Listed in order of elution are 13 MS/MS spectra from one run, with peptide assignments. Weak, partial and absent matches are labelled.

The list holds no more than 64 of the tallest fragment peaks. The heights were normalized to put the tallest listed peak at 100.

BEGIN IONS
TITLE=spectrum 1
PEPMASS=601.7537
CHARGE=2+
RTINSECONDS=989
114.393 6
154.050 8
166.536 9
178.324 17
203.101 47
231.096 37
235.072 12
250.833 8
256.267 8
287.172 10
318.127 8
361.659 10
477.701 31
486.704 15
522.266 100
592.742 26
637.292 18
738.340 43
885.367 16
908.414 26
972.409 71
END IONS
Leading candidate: TESM(ox)TDPSYR (0.99)
Explained peaks: 203.101 [a2]; 231.096 [b2]; 235.072 [int. SM(ox)]; 318.127 [b3]; 477.701 [y8-H2O 2+]; 486.704 [y8 2+]; 522.266 [y4]; 592.742 [prec-H2O 2+]; 637.292 [y5]; 738.340 [y6]; 885.367 [y7]; 972.409 [y8]

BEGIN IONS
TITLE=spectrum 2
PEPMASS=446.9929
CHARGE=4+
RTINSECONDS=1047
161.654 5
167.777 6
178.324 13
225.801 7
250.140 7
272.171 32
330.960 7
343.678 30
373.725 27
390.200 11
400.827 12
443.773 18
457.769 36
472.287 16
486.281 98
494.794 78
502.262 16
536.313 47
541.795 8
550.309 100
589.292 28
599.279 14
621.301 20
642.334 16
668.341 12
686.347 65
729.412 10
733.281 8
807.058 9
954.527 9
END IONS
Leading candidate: PRPRPAAPAGQPSETPR (0.90)
Explained peaks: 272.171 [y2]; 343.678 [y6 2+]; 373.725 [b7 2+]; 457.769 [b9 2+]; 486.281 [b10 2+]; 502.262 [y4]; 541.795 [b11-NH3 2+]; 550.309 [b11 2+]; 589.292 [y5]; 668.341 [y6-H2O]; 686.347 [y6]; 729.412 [b7-NH3]; 954.527 [b10-NH3]

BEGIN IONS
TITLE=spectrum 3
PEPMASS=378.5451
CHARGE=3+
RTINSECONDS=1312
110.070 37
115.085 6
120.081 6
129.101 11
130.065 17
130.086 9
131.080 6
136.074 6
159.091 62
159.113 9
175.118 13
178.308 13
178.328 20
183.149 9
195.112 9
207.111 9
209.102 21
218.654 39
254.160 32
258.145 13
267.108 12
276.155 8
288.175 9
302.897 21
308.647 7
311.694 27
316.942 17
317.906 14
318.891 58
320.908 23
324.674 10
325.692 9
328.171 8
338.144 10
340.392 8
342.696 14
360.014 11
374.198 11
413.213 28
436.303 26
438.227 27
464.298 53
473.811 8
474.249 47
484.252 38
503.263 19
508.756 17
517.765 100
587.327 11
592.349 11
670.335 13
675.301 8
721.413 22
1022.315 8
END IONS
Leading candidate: PRPLWAHEK (0.99)
Explained peaks: 110.070 [imm. H]; 129.101 [y1-H2O]; 130.086 [y1-NH3]; 159.091 [imm. W]; 207.111 [y3 2+]; 254.160 [b2]; 258.145 [y2-H2O]; 276.155 [y2]; 325.692 [b5 2+]; 338.144 [int. AHE]; 413.213 [y3]; 436.303 [a4]; 464.298 [b4]; 484.252 [y4]; 670.335 [y5]; 721.413 [b6]

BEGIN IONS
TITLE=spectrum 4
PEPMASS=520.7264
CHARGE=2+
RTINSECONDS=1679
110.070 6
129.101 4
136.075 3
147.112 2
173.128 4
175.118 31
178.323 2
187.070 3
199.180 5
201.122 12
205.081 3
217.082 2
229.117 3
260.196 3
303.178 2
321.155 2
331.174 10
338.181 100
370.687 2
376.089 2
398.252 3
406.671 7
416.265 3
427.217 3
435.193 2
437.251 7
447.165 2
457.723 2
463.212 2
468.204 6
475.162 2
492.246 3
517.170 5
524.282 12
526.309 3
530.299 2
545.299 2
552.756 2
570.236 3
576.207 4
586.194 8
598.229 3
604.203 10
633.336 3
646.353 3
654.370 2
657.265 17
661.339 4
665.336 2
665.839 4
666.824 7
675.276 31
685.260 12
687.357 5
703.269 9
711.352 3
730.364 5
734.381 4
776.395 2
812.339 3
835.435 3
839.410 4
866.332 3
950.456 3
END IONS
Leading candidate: DLC(triox)HSVYR (0.90)
Explained peaks: 110.070 [imm. H]; 136.075 [imm. Y]; 175.118 [y1]; 201.122 [a2]; 229.117 [b2]; 321.155 [y2-NH3]; 331.174 [y5 2+]; 338.181 [y2]; 376.089 [int. C(triox)HS]; 406.671 [y6 2+]; 437.251 [y3]; 463.212 [y7 2+]; 475.162 [int. C(triox)HSV]; 517.170 [b4]; 524.282 [y4]; 576.207 [a5]; 586.194 [b5-H2O]; 604.203 [b5]; 661.339 [y5]; 675.276 [a6]; 685.260 [b6-H2O]; 703.269 [b6]; 812.339 [y6]; 866.332 [b7]

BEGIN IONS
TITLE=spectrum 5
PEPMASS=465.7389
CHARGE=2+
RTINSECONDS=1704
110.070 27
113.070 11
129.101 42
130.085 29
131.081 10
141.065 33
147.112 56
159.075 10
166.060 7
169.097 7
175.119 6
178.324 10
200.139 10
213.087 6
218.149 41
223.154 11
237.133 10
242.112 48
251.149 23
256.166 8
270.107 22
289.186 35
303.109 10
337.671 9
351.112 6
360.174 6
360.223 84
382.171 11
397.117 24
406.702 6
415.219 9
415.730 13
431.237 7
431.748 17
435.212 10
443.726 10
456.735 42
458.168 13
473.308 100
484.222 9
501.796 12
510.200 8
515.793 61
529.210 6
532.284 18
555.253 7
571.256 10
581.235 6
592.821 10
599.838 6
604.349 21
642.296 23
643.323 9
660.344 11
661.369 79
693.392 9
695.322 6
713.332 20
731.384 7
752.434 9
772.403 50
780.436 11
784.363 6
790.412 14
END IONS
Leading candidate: GT(-h2o)EGMIAAAK (0.75) or GTE(-h2o)GMIAAAK (0.15)
The fragments leave the site open.
Explained peaks (top candidate): 113.070 [a2]; 129.101 [y1-H2O]; 130.085 [y1-NH3]; 141.065 [b2]; 147.112 [y1]; 200.139 [y2-H2O]; 213.087 [int. T(-h2o)E]; 218.149 [y2]; 242.112 [a3]; 256.166 [int. IAA]; 270.107 [b3]; 289.186 [y3]; 360.223 [y4]; 456.735 [prec-H2O 2+]; 458.168 [b5]; 473.308 [y5]; 571.256 [b6]; 604.349 [y6]; 642.296 [b7]; 661.369 [y7]; 695.322 [b8-H2O]; 713.332 [b8]; 772.403 [y8-H2O]; 784.363 [b9]; 790.412 [y8]

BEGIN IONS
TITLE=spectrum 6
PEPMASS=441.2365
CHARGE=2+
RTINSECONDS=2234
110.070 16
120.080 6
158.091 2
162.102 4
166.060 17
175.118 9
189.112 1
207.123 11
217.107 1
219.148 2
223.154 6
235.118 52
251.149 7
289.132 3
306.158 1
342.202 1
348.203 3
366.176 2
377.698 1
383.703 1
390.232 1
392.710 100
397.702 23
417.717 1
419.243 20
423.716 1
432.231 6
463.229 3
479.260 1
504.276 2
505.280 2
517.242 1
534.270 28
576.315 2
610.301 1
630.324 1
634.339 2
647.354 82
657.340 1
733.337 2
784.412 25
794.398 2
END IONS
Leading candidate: PHLDLMR (0.99)
Explained peaks: 110.070 [imm. H]; 158.091 [y1-NH3]; 175.118 [y1]; 207.123 [a2]; 217.107 [b2-H2O]; 223.154 [int. HL-CO]; 235.118 [b2]; 251.149 [int. HL]; 289.132 [y2-NH3]; 306.158 [y2]; 342.202 [int. LDL]; 348.203 [b3]; 366.176 [int. HLD]; 383.703 [y6-H2O 2+]; 392.710 [y6 2+]; 419.243 [y3]; 432.231 [prec-H2O 2+]; 463.229 [b4]; 479.260 [int. HLDL]; 517.242 [y4-NH3]; 534.270 [y4]; 576.315 [b5]; 630.324 [y5-NH3]; 647.354 [y5]; 784.412 [y6]

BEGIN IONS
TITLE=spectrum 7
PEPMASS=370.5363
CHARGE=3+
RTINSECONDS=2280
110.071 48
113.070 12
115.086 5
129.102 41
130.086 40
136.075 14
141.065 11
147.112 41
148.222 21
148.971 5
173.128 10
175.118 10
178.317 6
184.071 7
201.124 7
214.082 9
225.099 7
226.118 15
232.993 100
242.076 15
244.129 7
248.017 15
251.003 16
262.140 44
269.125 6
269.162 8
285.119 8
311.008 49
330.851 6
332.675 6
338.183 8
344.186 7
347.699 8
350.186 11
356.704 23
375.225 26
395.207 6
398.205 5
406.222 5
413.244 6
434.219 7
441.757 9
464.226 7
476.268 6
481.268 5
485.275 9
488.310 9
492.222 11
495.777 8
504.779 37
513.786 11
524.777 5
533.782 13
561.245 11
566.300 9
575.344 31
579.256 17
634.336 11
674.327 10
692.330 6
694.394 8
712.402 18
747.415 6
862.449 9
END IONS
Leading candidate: TGS(-h2o)GLHSILDK (0.60) or T(-h2o)GSGLHSILDK (0.25) or other (0.15)
The fragments leave the site open.
Explained peaks (top candidate): 110.071 [imm. H]; 129.102 [y1-H2O]; 130.086 [y1-NH3]; 141.065 [b2-H2O]; 147.112 [y1]; 173.128 [int. SI-CO]; 184.071 [int. GS(-h2o)G]; 201.124 [int. SI]; 225.099 [int. HS]; 244.129 [y2-H2O]; 262.140 [y2]; 285.119 [b4]; 338.183 [int. LHS]; 347.699 [y6-H2O 2+]; 356.704 [y6 2+]; 375.225 [y3]; 395.207 [int. GLHS]; 398.205 [b5]; 413.244 [y7 2+]; 441.757 [y8 2+]; 476.268 [y9 2+]; 488.310 [y4]; 495.777 [y10-H2O 2+]; 504.779 [y10 2+]; 575.344 [y5]; 694.394 [y6-H2O]; 712.402 [y6]

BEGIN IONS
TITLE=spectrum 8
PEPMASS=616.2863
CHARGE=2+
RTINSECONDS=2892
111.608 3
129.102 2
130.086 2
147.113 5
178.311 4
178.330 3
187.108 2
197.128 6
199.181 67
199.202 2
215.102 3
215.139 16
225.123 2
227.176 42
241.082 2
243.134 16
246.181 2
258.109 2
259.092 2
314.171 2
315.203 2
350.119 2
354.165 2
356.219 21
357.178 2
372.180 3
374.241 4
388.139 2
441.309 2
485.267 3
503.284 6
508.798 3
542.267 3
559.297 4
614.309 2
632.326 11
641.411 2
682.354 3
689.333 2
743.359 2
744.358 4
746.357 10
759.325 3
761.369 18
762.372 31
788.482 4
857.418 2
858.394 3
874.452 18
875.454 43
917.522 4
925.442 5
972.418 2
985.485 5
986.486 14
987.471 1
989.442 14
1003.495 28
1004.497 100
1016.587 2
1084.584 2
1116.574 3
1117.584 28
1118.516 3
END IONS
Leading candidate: LENEGFFM(ox)TK (0.90)
Explained peaks: 129.102 [y1-H2O]; 130.086 [y1-NH3]; 147.113 [y1]; 215.139 [a2]; 225.123 [b2-H2O]; 243.134 [b2]; 357.178 [b3]; 542.267 [y4]; 682.354 [y6-CH4SO]; 689.333 [y5]; 746.357 [y6]; 925.442 [y8-CH4SO]; 972.418 [y8-NH3]; 989.442 [y8]

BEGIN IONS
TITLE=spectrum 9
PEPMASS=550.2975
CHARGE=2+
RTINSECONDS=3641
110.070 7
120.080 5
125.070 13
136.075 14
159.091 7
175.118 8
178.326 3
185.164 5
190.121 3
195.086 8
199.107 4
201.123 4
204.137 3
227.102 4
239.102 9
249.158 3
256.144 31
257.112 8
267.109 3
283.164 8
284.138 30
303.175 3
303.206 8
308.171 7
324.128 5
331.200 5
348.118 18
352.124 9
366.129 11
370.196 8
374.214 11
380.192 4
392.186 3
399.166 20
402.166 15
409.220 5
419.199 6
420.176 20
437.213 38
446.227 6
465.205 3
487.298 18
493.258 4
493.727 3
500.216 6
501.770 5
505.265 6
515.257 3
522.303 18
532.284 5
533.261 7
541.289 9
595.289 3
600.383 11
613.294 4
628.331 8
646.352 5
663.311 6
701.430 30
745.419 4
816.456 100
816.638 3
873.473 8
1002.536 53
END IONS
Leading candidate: PWDTLLAQR (0.99)
Explained peaks: 159.091 [imm. W]; 175.118 [y1]; 256.144 [a2]; 284.138 [b2]; 303.175 [y2]; 374.214 [y3]; 399.166 [b3]; 487.298 [y4]; 493.258 [y8-NH3 2+]; 500.216 [b4]; 501.770 [y8 2+]; 541.289 [prec-H2O 2+]; 595.289 [b5-H2O]; 600.383 [y5]; 613.294 [b5]; 701.430 [y6]; 816.456 [y7]; 1002.536 [y8]

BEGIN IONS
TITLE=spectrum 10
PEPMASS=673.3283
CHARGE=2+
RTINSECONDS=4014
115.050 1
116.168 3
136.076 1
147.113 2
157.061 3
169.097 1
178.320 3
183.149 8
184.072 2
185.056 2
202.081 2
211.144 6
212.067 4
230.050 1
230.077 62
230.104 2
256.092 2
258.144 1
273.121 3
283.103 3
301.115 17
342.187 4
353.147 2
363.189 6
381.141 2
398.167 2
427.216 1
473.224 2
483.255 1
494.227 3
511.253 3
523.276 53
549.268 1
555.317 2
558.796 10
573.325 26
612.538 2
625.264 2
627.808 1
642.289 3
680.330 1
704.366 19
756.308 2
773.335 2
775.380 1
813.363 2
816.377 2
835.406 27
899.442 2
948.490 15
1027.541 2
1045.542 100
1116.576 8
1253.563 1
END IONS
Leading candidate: NN(deam)APLMMPISEK (0.90) or N(deam)NAPLMMPISEK (0.05)
The fragments leave the site open.
Explained peaks (top candidate): 147.113 [y1]; 169.097 [int. AP]; 183.149 [int. PL-CO]; 202.081 [a2]; 211.144 [int. PL]; 212.067 [b2-H2O]; 230.077 [b2]; 258.144 [y2-H2O]; 273.121 [a3]; 283.103 [b3-H2O]; 301.115 [b3]; 342.187 [int. PLM]; 363.189 [y3]; 381.141 [b4-NH3]; 398.167 [b4]; 427.216 [int. PISE]; 473.224 [int. PLMM]; 483.255 [a5]; 494.227 [b5-NH3]; 511.253 [b5]; 523.276 [y9 2+]; 555.317 [y5-H2O]; 558.796 [y10 2+]; 573.325 [y5]; 625.264 [b6-NH3]; 642.289 [b6]; 704.366 [y6]; 756.308 [b7-NH3]; 773.335 [b7]; 835.406 [y7]; 948.490 [y8]; 1027.541 [y9-H2O]; 1045.542 [y9]; 1116.576 [y10]

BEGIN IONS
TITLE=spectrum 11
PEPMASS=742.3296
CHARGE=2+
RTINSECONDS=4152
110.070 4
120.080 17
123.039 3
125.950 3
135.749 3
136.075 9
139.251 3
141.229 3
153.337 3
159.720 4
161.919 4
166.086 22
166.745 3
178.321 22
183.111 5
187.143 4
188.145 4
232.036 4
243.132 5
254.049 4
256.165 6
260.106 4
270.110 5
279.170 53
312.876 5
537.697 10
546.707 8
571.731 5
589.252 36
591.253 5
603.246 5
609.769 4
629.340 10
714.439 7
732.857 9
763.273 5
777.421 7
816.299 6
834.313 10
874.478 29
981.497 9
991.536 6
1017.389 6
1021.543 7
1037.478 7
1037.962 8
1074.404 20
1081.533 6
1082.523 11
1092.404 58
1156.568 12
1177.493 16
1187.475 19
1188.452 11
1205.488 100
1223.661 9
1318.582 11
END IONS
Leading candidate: ESYDMHASNGILF (0.75) or other (0.25)
Explained peaks: 110.070 [imm. H]; 120.080 [imm. F]; 136.075 [imm. Y]; 166.086 [y1]; 279.170 [y2]; 537.697 [b10-H2O 2+]; 546.707 [b10 2+]; 603.246 [b11 2+]; 763.273 [b6]; 816.299 [b7-H2O]; 834.313 [b7]; 1017.389 [b9-H2O]; 1074.404 [b10-H2O]; 1092.404 [b10]; 1177.493 [a11]; 1187.475 [b11-H2O]; 1188.452 [b11-NH3]; 1205.488 [b11]; 1318.582 [b12]

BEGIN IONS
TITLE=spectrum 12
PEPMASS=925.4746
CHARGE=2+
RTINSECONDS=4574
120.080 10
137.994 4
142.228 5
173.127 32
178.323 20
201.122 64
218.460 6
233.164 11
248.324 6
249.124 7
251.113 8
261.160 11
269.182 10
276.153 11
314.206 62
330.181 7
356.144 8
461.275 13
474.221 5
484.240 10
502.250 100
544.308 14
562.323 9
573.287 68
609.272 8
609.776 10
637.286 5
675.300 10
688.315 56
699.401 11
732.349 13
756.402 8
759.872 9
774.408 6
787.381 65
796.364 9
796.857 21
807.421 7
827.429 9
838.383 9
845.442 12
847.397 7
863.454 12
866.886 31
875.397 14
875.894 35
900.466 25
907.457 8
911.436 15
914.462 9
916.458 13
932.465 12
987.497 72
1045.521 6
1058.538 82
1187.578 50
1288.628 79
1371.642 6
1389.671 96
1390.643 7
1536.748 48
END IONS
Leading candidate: SLLFTTEASIVDAPEEK (0.99)
Explained peaks: 120.080 [imm. F]; 173.127 [a2]; 201.122 [b2]; 233.164 [int. LF-CO]; 249.124 [int. FT]; 261.160 [int. LF]; 276.153 [y2]; 314.206 [b3]; 356.144 [int. PEE]; 461.275 [b4]; 484.240 [y4-H2O]; 502.250 [y4]; 544.308 [b5-H2O]; 562.323 [b5]; 573.287 [y5]; 688.315 [y6]; 759.872 [y14-H2O 2+]; 774.408 [b7-H2O]; 787.381 [y7]; 845.442 [b8-H2O]; 863.454 [b8]; 900.466 [y8]; 932.465 [b9-H2O]; 987.497 [y9]; 1058.538 [y10]; 1187.578 [y11]; 1288.628 [y12]; 1389.671 [y13]; 1536.748 [y14]

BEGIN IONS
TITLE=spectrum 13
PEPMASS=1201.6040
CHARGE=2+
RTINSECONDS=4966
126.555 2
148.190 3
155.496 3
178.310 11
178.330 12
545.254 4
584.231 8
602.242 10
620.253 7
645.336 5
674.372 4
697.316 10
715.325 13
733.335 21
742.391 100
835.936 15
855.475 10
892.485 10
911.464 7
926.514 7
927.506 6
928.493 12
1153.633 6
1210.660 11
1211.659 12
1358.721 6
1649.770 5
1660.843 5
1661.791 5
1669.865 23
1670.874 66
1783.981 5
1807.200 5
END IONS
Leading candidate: STDTGSALPTNFGGGLALPPMGAAAK (0.90)
Explained peaks: 602.242 [b7-H2O]; 620.253 [b7]; 645.336 [y7]; 715.325 [b8-H2O]; 733.335 [b8]; 742.391 [y8]; 855.475 [y9]; 926.514 [y10]; 927.506 [y20 2+]; 1153.633 [y13]; 1210.660 [y14]; 1211.659 [y14 isotope]; 1660.843 [b18]; 1669.865 [y18]

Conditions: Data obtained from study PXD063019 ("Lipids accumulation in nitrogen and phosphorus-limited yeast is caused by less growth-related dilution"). Organisms in this study: Yarrowia lipolytica and Rhodotorula toruloides. The study tests whether lipid accumulation in nitrogen- or phosphorus-limited oleaginous yeasts comes from higher lipid biosynthetic flux or from less dilution by growth, using 13C-glucose tracing and quantitative proteomics in Rhodotorula toruloides and Yarrowia lipolytica. These runs are label-free, absolute-quantification proteomics of R. toruloides lysate spiked with the UPS2 standard and fractionated by reverse-phase HPLC. Sample conditions: strain: IFO0880; material: cells; method: label-free data-dependent acquisition, Orbitrap Fusion Lumos. For digestion, trypsin was used. Peptide fragmentation: HCD.